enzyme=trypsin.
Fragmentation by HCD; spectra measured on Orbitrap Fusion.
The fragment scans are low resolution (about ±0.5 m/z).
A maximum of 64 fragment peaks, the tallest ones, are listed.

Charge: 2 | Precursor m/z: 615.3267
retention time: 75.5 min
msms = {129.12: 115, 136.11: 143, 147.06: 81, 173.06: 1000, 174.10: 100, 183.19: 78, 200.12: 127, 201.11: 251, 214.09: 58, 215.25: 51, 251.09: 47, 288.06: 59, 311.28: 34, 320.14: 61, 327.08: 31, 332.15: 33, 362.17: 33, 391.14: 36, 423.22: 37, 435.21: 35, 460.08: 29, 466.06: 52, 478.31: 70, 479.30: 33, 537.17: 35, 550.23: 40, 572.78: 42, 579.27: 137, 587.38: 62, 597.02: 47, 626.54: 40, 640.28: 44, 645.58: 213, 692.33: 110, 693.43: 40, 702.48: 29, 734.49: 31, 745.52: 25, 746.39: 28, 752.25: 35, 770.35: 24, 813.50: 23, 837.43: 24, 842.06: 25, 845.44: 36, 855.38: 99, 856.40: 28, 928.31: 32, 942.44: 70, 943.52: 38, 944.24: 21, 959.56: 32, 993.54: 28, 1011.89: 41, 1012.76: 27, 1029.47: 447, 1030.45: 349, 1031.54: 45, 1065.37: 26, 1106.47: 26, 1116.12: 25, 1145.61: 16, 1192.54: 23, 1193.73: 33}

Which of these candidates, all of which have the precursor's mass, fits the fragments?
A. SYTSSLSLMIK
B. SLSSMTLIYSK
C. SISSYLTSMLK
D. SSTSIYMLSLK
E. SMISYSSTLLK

Option C. Matched b and y ions per candidate: 3 for A, 6 for B, 11 for C, 3 for D and 3 for E.

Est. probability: 0.99
Fragment assignments: 129.12 -> y1-H2O; 136.11 -> Imm-Y; 147.06 -> y1; 173.06 -> a2; 183.19 -> b2-H2O; 201.11 -> b2; 288.06 -> b3; 391.14 -> y3; 478.31 -> y4; 579.27 -> y5; 692.33 -> y6; 693.43 -> y6+i; 752.25 -> b7; 837.43 -> y7-H2O; 855.38 -> y7; 856.40 -> y7+i; 1029.47 -> y9; 1030.45 -> y9+i